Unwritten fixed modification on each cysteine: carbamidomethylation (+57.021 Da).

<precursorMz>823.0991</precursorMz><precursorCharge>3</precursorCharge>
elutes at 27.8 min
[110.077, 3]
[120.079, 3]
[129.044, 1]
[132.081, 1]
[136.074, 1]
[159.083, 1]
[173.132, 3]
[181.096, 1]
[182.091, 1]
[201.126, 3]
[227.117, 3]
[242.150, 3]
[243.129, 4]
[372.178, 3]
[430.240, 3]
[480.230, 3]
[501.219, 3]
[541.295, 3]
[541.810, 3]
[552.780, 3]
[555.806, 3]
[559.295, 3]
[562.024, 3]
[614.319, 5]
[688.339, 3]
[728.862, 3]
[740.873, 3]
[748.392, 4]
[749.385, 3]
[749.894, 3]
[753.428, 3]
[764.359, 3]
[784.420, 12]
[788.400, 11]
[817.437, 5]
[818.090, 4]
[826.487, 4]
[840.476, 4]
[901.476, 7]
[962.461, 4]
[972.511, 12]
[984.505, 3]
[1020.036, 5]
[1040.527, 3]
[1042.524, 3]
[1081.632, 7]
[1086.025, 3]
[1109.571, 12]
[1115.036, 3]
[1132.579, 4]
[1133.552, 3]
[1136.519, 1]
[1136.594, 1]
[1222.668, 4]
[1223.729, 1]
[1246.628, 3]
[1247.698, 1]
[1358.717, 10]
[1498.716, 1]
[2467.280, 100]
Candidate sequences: {"FGFGPGRQDAVLLHALTQEPASR": "highly likely"}
Elemental formula: C110H171N33O32
Theoretical neutral mass: 2466.2768 Da
Precursor error: -0.5 ppm
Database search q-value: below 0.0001
Order not shown by the fragments: F1-D9, A10-L12, T17-E19, P20-R23
Peak identities:
  2467.280 parent+
  972.511 y9+
  1109.571 y10+
  788.400 y7+
  1358.717 b13+
  901.476 y8+
  614.319 b12-H2O++
  817.437 parent-NH3+++
  1222.668 y11+
  748.392 b14++
  962.461 b9+
  120.079 imm F
  430.240 y4+
  753.428 y14++

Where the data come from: Sample conditions: organism: Schwanniomyces etchellsii; strain: CECT 11406; material: yeast cells. The proteins underwent trypsin digestion. Acquisition was done on TripleTOF 6600+.